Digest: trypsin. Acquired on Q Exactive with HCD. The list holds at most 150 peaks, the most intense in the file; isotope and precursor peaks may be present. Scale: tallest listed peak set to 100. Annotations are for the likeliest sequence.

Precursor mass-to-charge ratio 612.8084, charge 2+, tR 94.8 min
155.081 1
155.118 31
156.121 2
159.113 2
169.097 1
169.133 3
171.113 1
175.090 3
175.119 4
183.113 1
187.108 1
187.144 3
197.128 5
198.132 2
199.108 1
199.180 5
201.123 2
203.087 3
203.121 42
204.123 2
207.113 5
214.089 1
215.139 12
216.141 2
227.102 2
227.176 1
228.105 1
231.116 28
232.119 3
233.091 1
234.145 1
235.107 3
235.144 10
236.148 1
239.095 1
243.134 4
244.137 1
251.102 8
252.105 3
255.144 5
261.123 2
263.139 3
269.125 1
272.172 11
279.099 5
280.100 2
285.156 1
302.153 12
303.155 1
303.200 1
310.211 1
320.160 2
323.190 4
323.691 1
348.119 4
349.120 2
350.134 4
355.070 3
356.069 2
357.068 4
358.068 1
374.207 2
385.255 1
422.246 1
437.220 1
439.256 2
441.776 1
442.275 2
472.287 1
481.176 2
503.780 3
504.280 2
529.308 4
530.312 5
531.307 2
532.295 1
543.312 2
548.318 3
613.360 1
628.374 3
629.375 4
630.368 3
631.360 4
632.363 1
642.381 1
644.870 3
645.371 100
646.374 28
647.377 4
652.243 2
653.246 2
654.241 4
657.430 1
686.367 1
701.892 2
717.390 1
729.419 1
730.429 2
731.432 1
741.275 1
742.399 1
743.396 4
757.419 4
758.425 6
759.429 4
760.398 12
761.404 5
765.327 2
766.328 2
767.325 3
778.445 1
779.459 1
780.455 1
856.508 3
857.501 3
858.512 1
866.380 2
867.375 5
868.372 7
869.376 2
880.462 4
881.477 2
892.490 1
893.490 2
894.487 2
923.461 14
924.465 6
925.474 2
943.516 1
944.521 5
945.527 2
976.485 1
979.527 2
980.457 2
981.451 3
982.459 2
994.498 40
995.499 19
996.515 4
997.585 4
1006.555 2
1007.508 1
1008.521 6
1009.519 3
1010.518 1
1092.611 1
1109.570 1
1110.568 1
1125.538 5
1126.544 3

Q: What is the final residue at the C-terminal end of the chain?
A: Arginine, written R.

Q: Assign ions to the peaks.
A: y1+ (175.12), y2+ (272.17), y3+ (385.26), y4+ (548.32), y5+ (645.37), y5++ (323.19), y6+ (760.40), y7+ (923.46), y8+ (994.50), y9+ (1125.54), b2+ (231.12), b3+ (302.15), y2-NH3+ (255.14), y4-H2O+ (530.31), y8-H2O+ (976.49), a2+ (203.12), MA-CO internal (175.09), MA internal (203.09), AY-CO internal (207.11), AY internal (235.11), YD-CO internal (251.10), PY internal (261.12), YD internal (279.10), AYD internal (350.13), PYI internal (374.21), MAYD internal (481.18), a2+ iso1 (204.12), b2+ iso1 (232.12), YD-CO internal iso1 (252.11), YD internal iso1 (280.10), b3+ iso1 (303.16), y5++ iso1 (323.69), y5+ iso1 (646.37), y5+ iso2 (647.38), y6+ iso1 (761.40), y7+ iso1 (924.47), y7+ iso2 (925.47), y8+ iso1 (995.50), y9+ iso1 (1126.54)

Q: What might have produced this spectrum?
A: VMAYDPYIPR
How sure: very high